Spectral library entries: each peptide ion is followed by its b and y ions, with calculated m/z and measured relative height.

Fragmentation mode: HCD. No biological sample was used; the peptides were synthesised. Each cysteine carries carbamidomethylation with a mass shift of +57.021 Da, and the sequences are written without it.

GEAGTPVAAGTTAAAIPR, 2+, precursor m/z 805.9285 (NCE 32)
m/z=175.119 | int=2 | label=y1
m/z=187.071 | int=11 | label=b2
m/z=258.108 | int=10 | label=b3
m/z=272.172 | int=17 | label=y2
m/z=315.130 | int=3 | label=b4
m/z=385.256 | int=5 | label=y3
m/z=416.178 | int=7 | label=b5
m/z=456.293 | int=4 | label=y4
m/z=500.283 | int=1 | label=y11++
m/z=513.230 | int=1 | label=b6
m/z=527.330 | int=6 | label=y5
m/z=598.343 | int=17 | label=y13++
m/z=612.299 | int=1 | label=b7
m/z=648.867 | int=1 | label=y14++
m/z=683.336 | int=1 | label=b8
m/z=699.415 | int=10 | label=y7
m/z=754.373 | int=1 | label=b9
m/z=800.462 | int=7 | label=y8
m/z=857.484 | int=42 | label=y9
m/z=928.521 | int=38 | label=y10
m/z=999.558 | int=57 | label=y11
m/z=1098.627 | int=11 | label=y12
m/z=1195.679 | int=100 | label=y13
m/z=1296.727 | int=2 | label=y14
m/z=1353.749 | int=2 | label=y15
m/z=1424.786 | int=1 | label=y16

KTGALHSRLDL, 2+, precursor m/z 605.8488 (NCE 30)
m/z=132.102 | int=3 | label=y1
m/z=230.150 | int=17 | label=b2
m/z=247.129 | int=4 | label=y2
m/z=287.171 | int=3 | label=b3
m/z=358.208 | int=11 | label=b4
m/z=360.213 | int=1 | label=y3
m/z=370.706 | int=13 | label=y6++
m/z=426.246 | int=11 | label=b8++
m/z=427.248 | int=9 | label=y7++
m/z=462.767 | int=6 | label=y8++
m/z=471.293 | int=23 | label=b5
m/z=482.788 | int=16 | label=b9++
m/z=491.277 | int=55 | label=y9++
m/z=516.314 | int=9 | label=y4
m/z=540.301 | int=99 | label=b10++
m/z=541.801 | int=100 | label=y10++
m/z=603.346 | int=54 | label=y5
m/z=608.352 | int=20 | label=b6
m/z=695.383 | int=3 | label=b7
m/z=740.405 | int=84 | label=y6
m/z=853.489 | int=36 | label=y7
m/z=924.526 | int=10 | label=y8
m/z=981.548 | int=75 | label=y9
m/z=1082.595 | int=71 | label=y10

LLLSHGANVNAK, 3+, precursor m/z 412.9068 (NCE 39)
m/z=147.113 | int=100 | label=y1
m/z=216.134 | int=7 | label=y4++
m/z=218.150 | int=52 | label=y2
m/z=227.175 | int=28 | label=b2
m/z=332.193 | int=32 | label=y3
m/z=405.714 | int=31 | label=y8++
m/z=431.261 | int=12 | label=y4
m/z=449.230 | int=6 | label=y9++
m/z=545.304 | int=5 | label=y5
m/z=616.341 | int=17 | label=y6
m/z=673.363 | int=63 | label=y7
m/z=810.422 | int=5 | label=y8
m/z=897.454 | int=4 | label=y9

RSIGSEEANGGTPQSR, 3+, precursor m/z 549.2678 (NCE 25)
m/z=244.135 | int=42 | label=y4++
m/z=262.151 | int=4 | label=y2
m/z=294.659 | int=6 | label=y5++
m/z=315.664 | int=2 | label=b6++
m/z=351.680 | int=2 | label=y7++
m/z=357.224 | int=4 | label=b3
m/z=380.185 | int=19 | label=b7++
m/z=408.702 | int=8 | label=y8++
m/z=414.246 | int=4 | label=b4
m/z=415.704 | int=11 | label=b8++
m/z=444.220 | int=3 | label=y9++
m/z=472.725 | int=8 | label=b9++
m/z=487.262 | int=100 | label=y4
m/z=501.236 | int=24 | label=b10++
m/z=529.747 | int=7 | label=b11++
m/z=573.263 | int=2 | label=y11++
m/z=580.271 | int=8 | label=b12++
m/z=588.310 | int=13 | label=y5
m/z=630.321 | int=22 | label=b6
m/z=645.331 | int=25 | label=y6
m/z=702.353 | int=39 | label=y7
m/z=759.363 | int=47 | label=b7
m/z=816.396 | int=24 | label=y8
m/z=830.400 | int=35 | label=b8
m/z=887.433 | int=3 | label=y9
m/z=944.443 | int=9 | label=b9
m/z=1001.465 | int=3 | label=b10
m/z=1058.486 | int=4 | label=b11
m/z=1159.534 | int=5 | label=b12